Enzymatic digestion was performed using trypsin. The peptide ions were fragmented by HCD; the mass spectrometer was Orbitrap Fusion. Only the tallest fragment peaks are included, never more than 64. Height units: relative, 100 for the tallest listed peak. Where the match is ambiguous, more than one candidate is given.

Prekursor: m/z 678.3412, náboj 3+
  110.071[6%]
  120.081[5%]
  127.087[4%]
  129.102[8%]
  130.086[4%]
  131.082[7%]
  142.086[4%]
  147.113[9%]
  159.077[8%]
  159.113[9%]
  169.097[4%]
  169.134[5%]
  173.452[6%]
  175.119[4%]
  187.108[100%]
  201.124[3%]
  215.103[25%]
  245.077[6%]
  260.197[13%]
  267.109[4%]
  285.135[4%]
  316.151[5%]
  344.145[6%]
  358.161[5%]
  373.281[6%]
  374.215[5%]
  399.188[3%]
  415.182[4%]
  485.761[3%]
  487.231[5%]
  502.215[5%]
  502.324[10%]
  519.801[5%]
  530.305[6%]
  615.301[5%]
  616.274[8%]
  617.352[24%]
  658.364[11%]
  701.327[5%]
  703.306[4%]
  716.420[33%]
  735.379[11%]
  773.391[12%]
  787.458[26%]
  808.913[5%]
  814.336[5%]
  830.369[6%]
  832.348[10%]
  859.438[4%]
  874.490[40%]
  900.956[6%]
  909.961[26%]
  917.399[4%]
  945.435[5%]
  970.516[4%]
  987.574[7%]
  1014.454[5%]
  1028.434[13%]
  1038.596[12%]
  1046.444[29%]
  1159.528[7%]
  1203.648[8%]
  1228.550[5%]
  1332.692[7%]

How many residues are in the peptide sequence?
18 residues.

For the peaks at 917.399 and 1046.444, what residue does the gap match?
The spacing comes out at 129.045. That corresponds to glutamate (E), residue mass 129.043.

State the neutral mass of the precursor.
2032.002 Da, from (m/z − 1.00728) × 3.

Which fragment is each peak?
147.113 (y1), 260.197 (y2), 373.281 (y3), 502.324 (y4), 617.352 (y5), 716.420 (y6), 787.458 (y7), 874.490 (y8), 987.574 (y9), 1203.648 (y11), 1332.692 (y12), 735.379 (y13²⁺), 808.913 (y14²⁺), 859.438 (y15²⁺), 909.961 (y16²⁺), 215.103 (b2), 316.151 (b3), 701.327 (b6), 830.369 (b7), 917.399 (b8), 1046.444 (b9), 1159.528 (b10), 129.102 (y1-H2O), 130.086 (y1-NH3), 900.956 (y16-H2O²⁺), 399.188 (b4-H2O), 1028.434 (b9-H2O), 1228.550 (b11-H2O), 187.108 (a2), 131.082 (internal SA-CO), 159.077 (internal SA), 201.124 (internal VT), 245.077 (internal DE), 267.109 (internal HE), 285.135 (internal FH), 344.145 (internal VDE), 358.161 (internal DEI), 415.182 (internal AVDE), 487.231 (internal TTFH), 110.071 (imm. H), 120.081 (imm. F)

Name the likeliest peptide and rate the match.
DVTTFHESELSAVDEILK, probability 0.99

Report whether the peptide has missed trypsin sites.
No missed sites.

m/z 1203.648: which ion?
m/z 1203.648 represents y11, namely the last 11 residues (SELSAVDEILK), charge 1+.